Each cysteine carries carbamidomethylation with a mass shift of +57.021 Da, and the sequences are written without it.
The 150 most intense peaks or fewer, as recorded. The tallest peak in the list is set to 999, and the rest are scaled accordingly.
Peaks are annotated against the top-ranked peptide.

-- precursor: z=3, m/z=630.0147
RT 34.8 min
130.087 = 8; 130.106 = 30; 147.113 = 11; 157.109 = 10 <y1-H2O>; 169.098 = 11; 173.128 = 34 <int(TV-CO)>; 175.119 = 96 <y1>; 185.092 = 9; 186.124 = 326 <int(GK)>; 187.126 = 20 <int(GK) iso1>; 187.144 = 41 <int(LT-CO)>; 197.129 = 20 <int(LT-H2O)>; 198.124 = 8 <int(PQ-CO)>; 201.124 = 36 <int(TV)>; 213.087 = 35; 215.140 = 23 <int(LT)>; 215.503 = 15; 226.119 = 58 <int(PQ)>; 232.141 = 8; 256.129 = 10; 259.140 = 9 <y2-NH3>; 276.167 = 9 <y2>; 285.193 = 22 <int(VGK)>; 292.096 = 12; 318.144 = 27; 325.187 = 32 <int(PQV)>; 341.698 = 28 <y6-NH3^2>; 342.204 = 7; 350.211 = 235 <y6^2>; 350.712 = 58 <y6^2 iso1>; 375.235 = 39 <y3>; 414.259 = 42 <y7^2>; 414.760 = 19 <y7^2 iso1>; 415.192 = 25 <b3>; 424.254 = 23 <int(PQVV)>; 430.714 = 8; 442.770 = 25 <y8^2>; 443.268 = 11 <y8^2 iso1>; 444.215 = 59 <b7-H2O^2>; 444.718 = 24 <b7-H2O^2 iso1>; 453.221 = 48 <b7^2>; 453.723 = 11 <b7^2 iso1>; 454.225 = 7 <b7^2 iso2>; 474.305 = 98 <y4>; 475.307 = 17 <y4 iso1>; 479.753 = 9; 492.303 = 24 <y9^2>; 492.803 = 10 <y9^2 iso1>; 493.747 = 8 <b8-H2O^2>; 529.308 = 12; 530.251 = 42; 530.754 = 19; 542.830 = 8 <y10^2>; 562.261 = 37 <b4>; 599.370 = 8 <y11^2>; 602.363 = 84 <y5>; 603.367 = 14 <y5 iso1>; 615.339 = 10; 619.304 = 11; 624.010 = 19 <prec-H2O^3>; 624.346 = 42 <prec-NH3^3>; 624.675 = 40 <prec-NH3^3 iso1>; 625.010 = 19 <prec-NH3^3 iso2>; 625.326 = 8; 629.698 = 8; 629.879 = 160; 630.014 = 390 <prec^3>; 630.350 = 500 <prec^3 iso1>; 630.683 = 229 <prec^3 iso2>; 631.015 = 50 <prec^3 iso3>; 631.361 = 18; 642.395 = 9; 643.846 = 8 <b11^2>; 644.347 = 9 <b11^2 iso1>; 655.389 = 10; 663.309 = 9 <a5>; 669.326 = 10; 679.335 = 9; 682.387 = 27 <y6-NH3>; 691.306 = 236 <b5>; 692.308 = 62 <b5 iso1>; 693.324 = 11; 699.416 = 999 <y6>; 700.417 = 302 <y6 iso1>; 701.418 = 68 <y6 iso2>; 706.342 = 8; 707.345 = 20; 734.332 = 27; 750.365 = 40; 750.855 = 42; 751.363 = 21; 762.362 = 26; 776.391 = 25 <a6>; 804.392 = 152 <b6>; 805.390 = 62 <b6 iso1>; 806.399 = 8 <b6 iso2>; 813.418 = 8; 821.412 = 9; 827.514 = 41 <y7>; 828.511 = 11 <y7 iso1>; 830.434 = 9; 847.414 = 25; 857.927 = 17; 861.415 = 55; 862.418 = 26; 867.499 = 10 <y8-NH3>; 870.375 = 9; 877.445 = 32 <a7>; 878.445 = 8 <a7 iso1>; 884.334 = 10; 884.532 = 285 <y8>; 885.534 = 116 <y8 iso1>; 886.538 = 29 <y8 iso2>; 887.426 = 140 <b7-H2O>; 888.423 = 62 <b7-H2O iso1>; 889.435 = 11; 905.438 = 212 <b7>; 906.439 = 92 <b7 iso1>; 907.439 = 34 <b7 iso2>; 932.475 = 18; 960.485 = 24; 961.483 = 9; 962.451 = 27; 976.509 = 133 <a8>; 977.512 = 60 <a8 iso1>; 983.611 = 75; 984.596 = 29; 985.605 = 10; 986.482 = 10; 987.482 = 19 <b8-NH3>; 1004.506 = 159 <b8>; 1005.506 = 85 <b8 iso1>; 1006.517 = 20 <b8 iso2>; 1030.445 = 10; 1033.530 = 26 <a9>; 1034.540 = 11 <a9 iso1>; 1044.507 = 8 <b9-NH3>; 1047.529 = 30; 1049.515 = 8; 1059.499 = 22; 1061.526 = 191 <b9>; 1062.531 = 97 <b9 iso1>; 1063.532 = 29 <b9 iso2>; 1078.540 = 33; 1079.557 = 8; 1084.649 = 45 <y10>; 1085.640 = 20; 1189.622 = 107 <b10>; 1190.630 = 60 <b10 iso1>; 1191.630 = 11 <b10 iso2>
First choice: REEFELTVGKPQVVTR
Probability correct: 0.99
Mods: none; Molecular formula: C83H138N24O26; Calculated monoisotopic mass: 1887.0214 Da; Error: +0.5 ppm; Bonds covered: 13 of 15; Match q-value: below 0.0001; Taxon: Frankia alni; Order not fixed by the main ion series: R1-E3

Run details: The sample was obtained from Frankia alni ACN14a. Peptides were produced with trypsin as the protease. Spectra from Q Exactive.